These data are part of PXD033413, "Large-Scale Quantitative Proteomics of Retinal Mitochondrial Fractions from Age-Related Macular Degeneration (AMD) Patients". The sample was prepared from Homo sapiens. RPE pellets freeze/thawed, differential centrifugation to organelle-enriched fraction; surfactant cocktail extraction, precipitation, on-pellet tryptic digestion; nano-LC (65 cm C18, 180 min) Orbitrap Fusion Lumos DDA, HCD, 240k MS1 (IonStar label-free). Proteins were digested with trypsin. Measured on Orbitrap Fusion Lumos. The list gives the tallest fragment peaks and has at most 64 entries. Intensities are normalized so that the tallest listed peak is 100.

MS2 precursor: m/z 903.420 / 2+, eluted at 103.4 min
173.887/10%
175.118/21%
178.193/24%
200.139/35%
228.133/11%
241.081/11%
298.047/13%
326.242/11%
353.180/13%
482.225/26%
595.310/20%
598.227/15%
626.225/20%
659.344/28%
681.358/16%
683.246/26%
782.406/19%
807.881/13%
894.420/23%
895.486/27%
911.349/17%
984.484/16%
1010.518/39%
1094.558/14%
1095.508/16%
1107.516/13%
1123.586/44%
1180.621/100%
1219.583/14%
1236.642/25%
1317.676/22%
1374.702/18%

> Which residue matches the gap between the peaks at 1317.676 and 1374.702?
Subtraction gives 57.026, which matches the residue mass of glycine (G) (57.021).

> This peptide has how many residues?
A total of 15 residues.

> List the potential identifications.
[+42.0106]-MEEGHGLDLTYITER
Estimated probability: 0.99

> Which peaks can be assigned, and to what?
| m/z | ion |
|---|---|
| 175.118 | y1 |
| 598.227 | a5 |
| 626.225 | b5 |
| 659.344 | y11++ |
| 681.358 | y5 |
| 683.246 | b6 |
| 782.406 | y6 |
| 894.420 | precursor-H2O++ |
| 895.486 | y7 |
| 911.349 | b8 |
| 1010.518 | y8 |
| 1180.621 | y10 |
| 1317.676 | y11 |
| 1374.702 | y12 |

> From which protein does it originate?
Tensin-3 (TNS3, Q68CZ2), residues 1 to 15.

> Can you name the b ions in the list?
b5, b6 and b8.

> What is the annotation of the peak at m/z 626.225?
m/z 626.225 represents b5, namely the first 5 residues (MEEGH), charge 1+.

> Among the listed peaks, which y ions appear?
y1, y5, y6, y7, y8, y10, y11 and y12.